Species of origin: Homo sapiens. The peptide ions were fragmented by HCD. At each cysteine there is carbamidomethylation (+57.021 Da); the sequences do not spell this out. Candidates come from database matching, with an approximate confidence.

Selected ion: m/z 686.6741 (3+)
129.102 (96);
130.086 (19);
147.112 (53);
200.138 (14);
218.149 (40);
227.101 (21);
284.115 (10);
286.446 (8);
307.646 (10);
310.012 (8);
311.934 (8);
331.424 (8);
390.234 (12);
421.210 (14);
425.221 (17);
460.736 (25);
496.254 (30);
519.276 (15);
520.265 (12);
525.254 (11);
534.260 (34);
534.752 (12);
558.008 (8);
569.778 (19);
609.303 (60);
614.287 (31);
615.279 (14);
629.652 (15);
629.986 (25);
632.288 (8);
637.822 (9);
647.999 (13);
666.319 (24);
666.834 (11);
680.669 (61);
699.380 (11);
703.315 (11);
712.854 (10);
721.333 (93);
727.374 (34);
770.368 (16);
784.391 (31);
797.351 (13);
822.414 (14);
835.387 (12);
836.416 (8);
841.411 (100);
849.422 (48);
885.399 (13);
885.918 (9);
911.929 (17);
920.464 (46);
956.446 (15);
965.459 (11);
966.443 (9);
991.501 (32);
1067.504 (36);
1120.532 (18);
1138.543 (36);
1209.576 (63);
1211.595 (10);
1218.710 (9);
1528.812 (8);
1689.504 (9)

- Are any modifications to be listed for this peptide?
  Yes. Reportable: acetylation on the N-terminus.

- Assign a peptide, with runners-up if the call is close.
  [Acetyl]-ESRAQLGGPEAAKSDETAAK
Confidence in the match: 0.99

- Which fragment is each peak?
  841.411 [b8], 129.102 [y1-H2O], 721.333 [y7], 1209.576 [b12], 680.669 [p-H2O^3+], 609.303 [y12^2+], 147.112 [y1], 849.422 [y8], 920.464 [y9], 218.149 [y2], 1067.504 [b10], 1138.543 [b11], 727.374 [b6], 534.260 [b10^2+], 991.501 [y10], 614.287 [b5], 784.391 [b7], 496.254 [y10^2+], 629.986 [y19^3+ isotope], 460.736 [y9^2+], 666.319 [y14^2+], 227.101 [PE internal], 569.778 [b11^2+], 130.086 [y1-NH3], 1120.532 [y11], 425.221 [y8^2+], 911.929 [b18-H2O^2+], 770.368 [b15^2+], 956.446 [b19^2+], 519.276 [y5], 629.652 [y19^3+], 421.210 [b8^2+], 822.414 [y17^2+], 200.138 [y2-H2O], 390.234 [y4], 699.380 [a6], 703.315 [y7-H2O], 525.254 [b10-H2O^2+], 712.854 [b14^2+], 307.646 [b5^2+], 637.822 [y13^2+]